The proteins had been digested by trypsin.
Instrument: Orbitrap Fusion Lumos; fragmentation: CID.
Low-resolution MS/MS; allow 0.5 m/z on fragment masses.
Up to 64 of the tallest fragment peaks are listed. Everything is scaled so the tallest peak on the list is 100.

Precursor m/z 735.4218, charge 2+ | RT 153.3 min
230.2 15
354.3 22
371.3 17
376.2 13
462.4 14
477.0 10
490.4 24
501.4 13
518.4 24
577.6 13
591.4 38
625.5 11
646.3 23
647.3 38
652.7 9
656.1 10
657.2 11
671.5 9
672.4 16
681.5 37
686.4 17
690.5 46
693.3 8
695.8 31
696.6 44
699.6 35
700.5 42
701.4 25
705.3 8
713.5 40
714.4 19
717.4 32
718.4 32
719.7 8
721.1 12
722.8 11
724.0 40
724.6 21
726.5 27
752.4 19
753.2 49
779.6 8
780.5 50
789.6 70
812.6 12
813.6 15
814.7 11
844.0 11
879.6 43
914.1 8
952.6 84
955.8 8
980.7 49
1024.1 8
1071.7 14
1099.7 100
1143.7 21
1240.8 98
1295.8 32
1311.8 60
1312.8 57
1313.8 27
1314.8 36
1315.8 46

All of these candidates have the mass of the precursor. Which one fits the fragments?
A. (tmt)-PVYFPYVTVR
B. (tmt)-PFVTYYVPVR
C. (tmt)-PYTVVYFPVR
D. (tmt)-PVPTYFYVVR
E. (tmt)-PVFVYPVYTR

Best fit: C

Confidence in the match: 99%
Labelled peaks: b7 = 1099.7; b6 = 952.6; b5 = 789.6; y6 = 780.5; y8 = 980.7; b4 = 690.5; y7 = 879.6; b3 = 591.4; y5 = 681.5; b9 = 1295.8; prec-18^2+ = 726.5; b2 = 490.4; y4 = 518.4; y3-17 = 354.3; y9 = 1143.7; y3 = 371.3; b4-18 = 672.4; a2 = 462.4; a7 = 1071.7; y4-17 = 501.4